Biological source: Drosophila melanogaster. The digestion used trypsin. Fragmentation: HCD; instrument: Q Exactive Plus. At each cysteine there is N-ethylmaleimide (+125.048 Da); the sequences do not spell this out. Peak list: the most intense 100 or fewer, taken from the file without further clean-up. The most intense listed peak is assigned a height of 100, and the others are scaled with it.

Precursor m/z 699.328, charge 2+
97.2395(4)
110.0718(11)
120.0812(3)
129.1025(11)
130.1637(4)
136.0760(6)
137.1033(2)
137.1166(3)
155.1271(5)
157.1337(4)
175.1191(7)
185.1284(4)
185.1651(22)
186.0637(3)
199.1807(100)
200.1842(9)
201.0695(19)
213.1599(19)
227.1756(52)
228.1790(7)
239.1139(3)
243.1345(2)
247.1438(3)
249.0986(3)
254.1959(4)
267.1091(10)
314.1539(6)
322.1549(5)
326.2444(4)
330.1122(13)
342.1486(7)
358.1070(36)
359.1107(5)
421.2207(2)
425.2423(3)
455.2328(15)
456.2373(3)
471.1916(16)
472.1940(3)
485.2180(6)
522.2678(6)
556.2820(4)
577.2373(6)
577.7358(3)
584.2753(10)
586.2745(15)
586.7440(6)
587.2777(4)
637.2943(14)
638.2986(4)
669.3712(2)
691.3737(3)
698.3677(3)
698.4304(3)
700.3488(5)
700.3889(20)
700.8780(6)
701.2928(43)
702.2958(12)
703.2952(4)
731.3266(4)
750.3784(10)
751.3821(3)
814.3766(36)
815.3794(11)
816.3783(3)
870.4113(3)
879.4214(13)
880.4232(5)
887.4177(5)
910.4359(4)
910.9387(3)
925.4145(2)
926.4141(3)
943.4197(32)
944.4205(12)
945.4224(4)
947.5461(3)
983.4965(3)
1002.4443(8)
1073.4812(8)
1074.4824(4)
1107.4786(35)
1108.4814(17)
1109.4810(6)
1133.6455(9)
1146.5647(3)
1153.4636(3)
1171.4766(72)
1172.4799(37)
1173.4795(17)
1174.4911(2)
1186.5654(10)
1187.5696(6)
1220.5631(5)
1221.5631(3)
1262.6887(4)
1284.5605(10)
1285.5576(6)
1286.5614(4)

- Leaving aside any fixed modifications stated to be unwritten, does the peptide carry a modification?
  Yes - oxidation on M9.

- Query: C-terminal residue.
  Arginine [R].

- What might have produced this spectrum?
  ILCEIDTYM[Oxidation]R
Assignment confidence: 99%

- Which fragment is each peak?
  - imm Y, 136.08
- y1, 175.12
- a2, 199.18
- a2 isotope, 200.18
- b2, 227.18
- b2 isotope, 228.18
- int EI, 243.13
- y2, 322.15
- int CE-28, 330.11
- y5-18^2+, 342.15
- int CE, 358.11
- int CE isotope, 359.11
- y3-64, 421.22
- b3, 455.23
- b3 isotope, 456.24
- int LCE, 471.19
- int LCE isotope, 472.19
- y3, 485.22
- y4-64, 522.27
- a4, 556.28
- y8-18^2+, 577.24
- y8-18^2+ isotope, 577.74
- b4, 584.28
- y5-64, 637.29
- y5-64 isotope, 638.30
- y5, 701.29
- y5 isotope, 702.30
- y5 2nd isotope, 703.30
- y6-64, 750.38
- y6-64 isotope, 751.38
- y6, 814.38
- y6 isotope, 815.38
- y6 2nd isotope, 816.38
- y7-64, 879.42
- y7-64 isotope, 880.42
- y7-18, 925.41
- y7-18 isotope, 926.41
- y7, 943.42
- y7 isotope, 944.42
- y7 2nd isotope, 945.42
- y8-64, 1107.48
- y8-64 isotope, 1108.48
- y8-64 2nd isotope, 1109.48
- y8-18, 1153.46
- y8, 1171.48
- y8 isotope, 1172.48
- y8 2nd isotope, 1173.48
- y8 3rd isotope, 1174.49
- y9-64, 1220.56
- y9-64 isotope, 1221.56
- y9, 1284.56
- y9 isotope, 1285.56
- y9 2nd isotope, 1286.56

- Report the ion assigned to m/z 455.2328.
  Ion: b3. m/z: 455.2328. Corresponds to the first 3 residues (ILC), charge 1+.

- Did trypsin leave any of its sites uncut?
  Zero missed sites.

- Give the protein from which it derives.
  protein-serine/threonine phosphatase (PpD3, Q9VH81), residues 234 to 243.

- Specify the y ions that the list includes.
  y1, y2, y3, y5, y6, y7, y8 and y9.